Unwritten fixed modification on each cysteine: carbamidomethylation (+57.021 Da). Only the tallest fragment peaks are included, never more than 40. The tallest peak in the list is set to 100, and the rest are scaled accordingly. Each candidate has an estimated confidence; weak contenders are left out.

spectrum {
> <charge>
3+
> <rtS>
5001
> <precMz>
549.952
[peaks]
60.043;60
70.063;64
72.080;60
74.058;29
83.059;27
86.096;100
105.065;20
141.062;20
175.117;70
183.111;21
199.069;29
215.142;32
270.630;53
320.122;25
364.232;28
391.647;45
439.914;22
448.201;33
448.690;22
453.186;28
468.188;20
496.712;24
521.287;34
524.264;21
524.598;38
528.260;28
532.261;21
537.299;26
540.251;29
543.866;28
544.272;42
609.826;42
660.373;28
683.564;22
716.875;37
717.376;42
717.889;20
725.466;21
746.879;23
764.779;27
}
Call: no reliable match

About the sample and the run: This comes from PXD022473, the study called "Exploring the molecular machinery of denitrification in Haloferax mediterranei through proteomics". Taxon: Haloferax mediterranei ATCC 33500. Conditions of this sample: strain: R-4 (ATCC 33500); material: membrane fraction (detergent micelles); genotype: wild type; treatment: anaerobic with 50 mM nitrate (denitrifying); time: 6 days anaerobic incubation; medium: 20% salt water with 0.5% yeast extract; extract: Triton X-100 solubilised membrane proteins; method: reversed-phase peptide LC, positive ESI QTOF, Auto MS/MS. The digest was prepared with trypsin. Spectra were acquired by CID fragmentation.